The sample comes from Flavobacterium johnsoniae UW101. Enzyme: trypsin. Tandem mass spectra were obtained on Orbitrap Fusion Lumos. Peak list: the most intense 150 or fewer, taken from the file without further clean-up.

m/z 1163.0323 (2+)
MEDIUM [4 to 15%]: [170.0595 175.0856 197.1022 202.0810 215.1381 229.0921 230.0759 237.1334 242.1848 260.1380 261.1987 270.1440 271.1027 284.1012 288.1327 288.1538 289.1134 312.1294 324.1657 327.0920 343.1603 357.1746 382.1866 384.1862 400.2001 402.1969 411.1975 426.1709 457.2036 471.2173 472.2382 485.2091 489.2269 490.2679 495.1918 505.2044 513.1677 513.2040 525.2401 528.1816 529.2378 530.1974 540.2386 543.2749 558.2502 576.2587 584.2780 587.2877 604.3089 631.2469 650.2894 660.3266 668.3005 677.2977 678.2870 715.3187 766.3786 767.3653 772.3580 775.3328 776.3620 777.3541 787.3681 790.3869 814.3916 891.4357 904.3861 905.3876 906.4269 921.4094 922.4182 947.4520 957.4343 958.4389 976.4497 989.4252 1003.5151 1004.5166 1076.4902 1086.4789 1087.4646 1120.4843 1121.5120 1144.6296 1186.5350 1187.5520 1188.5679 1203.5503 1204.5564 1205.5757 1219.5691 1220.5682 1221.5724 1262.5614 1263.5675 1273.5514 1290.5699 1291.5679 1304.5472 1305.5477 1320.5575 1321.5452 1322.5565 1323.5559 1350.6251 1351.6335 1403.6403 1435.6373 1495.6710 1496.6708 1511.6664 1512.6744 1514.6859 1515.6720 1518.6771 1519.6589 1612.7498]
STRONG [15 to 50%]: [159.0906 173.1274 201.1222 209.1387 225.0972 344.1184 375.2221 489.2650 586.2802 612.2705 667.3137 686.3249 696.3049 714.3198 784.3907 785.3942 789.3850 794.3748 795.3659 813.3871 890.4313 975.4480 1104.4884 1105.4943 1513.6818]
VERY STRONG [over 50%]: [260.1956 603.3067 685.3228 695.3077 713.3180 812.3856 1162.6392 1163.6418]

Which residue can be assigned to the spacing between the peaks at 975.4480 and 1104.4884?
Gap 129.0404: glutamate (E), residue mass 129.0426.

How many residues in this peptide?
The peptide is 19 residues long.

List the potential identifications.
* SLSNSSHVYEW(diox)ITWNNDLK (high)

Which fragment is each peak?
812.39,b_8
713.32,b_7
685.32,a_7
695.31,b_7-H2O
260.20,y_2
603.31,y_5
784.39,a_8
1104.49,b_10
173.13,a_2
975.45,b_9
813.39,b_8+i
344.12,int(NND)
489.27,y_4
201.12,b_2
789.39,y_6
1513.68,y_11
714.32,b_7+i
890.43,y_7
159.09,immonium W
696.30,b_7-H2O+i
375.22,y_3
1105.49,b_10+i
686.32,a_7+i
794.37,b_8-H2O
586.28,y_5-NH3
785.39,a_8+i
225.10,int(SH)
209.14,int(HV-CO)
795.37,b_8-NH3
237.13,int(HV)
976.45,b_9+i
202.08,int(SN)
1322.56,b_11
312.13,int(SSH)
604.31,y_5+i
947.45,a_9
230.08,int(ND)
229.09,int(NN)
472.24,y_4-NH3
324.17,int(SHV)
1514.69,y_11+i
1086.48,b_10-H2O
1204.56,y_9-NH3
1221.57,y_9
489.23,b_5
790.39,y_6+i
1612.75,y_12
1435.64,b_12
411.20,int(SSHV)
242.18,y_2-H2O
558.25,b_6-H2O
289.11,int(SNS)
1003.52,y_8
891.44,y_7+i
343.16,int(NDL)
958.44,b_9-H2O+i
1518.68,b_13-H2O
426.17,int(NSSH)
772.36,y_6-NH3
1076.49,a_10
288.15,b_3
288.13,int(TW)
715.32,b_7+2i
1350.63,y_10
384.19,b_4-H2O
215.14,int(IT)
957.43,b_9-H2O
530.20,int(WNND)
1495.67,y_11-H2O
529.24,int(HVYE)
1087.46,b_10-NH3
814.39,b_8+2i
576.26,b_6
260.14,int(TW-CO)
270.14,b_3-H2O
1304.55,b_11-H2O
1305.55,b_11-H2O+i
1496.67,y_11-H2O+i
1323.56,b_11+i
490.27,y_4+i
471.22,b_5-H2O
261.20,y_2+i
271.10,int(SNS-H2O)
457.20,int(NNDL)
1351.63,y_10+i
1519.66,b_13-NH3
197.10,int(SH-CO)
587.29,y_5-NH3+i
402.20,b_4
1004.52,y_8+i